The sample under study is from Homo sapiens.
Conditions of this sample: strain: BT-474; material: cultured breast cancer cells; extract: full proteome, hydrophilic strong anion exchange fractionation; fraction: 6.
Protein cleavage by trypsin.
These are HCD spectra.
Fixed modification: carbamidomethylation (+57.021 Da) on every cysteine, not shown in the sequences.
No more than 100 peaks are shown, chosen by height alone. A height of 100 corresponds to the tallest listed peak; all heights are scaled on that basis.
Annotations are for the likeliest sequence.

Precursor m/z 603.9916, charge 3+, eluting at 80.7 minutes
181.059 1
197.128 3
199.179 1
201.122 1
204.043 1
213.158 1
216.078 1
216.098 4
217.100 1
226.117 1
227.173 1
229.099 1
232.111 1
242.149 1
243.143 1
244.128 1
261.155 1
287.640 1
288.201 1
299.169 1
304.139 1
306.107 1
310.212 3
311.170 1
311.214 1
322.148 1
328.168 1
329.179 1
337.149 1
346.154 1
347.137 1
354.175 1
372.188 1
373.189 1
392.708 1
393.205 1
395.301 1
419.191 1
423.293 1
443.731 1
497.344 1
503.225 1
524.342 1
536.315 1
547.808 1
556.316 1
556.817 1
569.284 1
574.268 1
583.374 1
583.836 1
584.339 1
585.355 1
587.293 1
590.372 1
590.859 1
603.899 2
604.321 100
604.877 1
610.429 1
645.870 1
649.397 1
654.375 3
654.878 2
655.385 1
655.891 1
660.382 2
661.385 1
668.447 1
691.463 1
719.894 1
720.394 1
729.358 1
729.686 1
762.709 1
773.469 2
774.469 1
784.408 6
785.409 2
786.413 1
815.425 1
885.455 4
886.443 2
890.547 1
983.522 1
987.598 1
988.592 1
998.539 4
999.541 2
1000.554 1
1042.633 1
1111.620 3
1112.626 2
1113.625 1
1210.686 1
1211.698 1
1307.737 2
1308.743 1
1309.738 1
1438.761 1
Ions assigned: 197.128: PV internal; 199.179: IL-CO internal; 213.158: VI internal; 216.098: SQ internal; 217.100: SQ internal 13C; 226.117: b2-H2O; 227.173: IL internal; 229.099: MP internal; 244.128: b2; 287.640: y4++; 310.212: PVI internal; 311.214: PVI internal 13C; 328.168: MPV internal; 347.137: SQM internal; 354.175: b3-H2O; 372.188: b3; 373.189: b3 13C; 392.708: y6++; 393.205: y6++ 13C; 423.293: PVIL internal; 503.225: b4; 524.342: PVILT internal; 547.808: y9-NH3++; 556.316: y9++; 556.817: y9++ 13C; 574.268: y4; 645.870: y11-NH3++; 654.375: y11++; 654.878: y11++ 13C; 655.385: y11++ 13C2; 655.891: y11++ 13C3; 719.894: y12++; 720.394: y12++ 13C; 784.408: y6; 785.409: y6 13C; 786.413: y6 13C2; 885.455: y7; 998.539: y8; 999.541: y8 13C; 1111.620: y9; 1112.626: y9 13C; 1113.625: y9 13C2; 1210.686: y10; 1211.698: y10 13C; 1307.737: y11; 1308.743: y11 13C; 1309.738: y11 13C2
Putative peptide: [Carbamyl]-ISQMPVILTPLHFDR
Conf.: high
Could also be: nothing close
Theoretical neutral mass: 1808.9607 Da; Share of listed intensity explained: 31%; Backbone bonds with an ion: 9 of 14; Source protein: GMP synthase [glutamine-hydrolyzing] (GMPS, P49915); Location: 608-622